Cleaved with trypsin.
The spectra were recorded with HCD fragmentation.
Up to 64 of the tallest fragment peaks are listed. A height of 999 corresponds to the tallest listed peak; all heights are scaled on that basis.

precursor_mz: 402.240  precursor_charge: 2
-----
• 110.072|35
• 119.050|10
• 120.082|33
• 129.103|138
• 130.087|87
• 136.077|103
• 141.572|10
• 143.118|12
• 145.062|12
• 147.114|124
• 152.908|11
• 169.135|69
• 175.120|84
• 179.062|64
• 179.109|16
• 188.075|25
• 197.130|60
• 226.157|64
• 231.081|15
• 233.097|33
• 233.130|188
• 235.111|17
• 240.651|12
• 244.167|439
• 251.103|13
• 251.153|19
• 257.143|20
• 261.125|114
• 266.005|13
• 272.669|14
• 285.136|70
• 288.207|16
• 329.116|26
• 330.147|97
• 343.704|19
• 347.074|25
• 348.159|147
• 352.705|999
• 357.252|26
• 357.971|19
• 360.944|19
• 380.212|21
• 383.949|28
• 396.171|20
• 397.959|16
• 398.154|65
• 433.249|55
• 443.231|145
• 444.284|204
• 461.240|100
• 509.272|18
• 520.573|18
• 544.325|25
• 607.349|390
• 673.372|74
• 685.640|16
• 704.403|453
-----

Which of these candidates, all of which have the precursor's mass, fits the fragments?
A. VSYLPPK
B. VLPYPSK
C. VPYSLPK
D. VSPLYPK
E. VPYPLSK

Final answer: C, VPYSLPK.

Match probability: 0.99
Matched peaks: [(147.114, "y1+"), (244.167, "y2+"), (357.252, "y3+"), (444.284, "y4+"), (607.349, "y5+"), (704.403, "y6+"), (352.705, "y6++"), (197.130, "b2+"), (129.103, "y1-H2O+"), (130.087, "y1-NH3+"), (226.157, "y2-H2O+"), (169.135, "a2+"), (233.130, "internal PY-CO"), (251.103, "internal YS"), (261.125, "internal PY"), (330.147, "internal PYS-H2O"), (348.159, "internal PYS"), (461.240, "internal PYSL"), (136.077, "imm. Y")]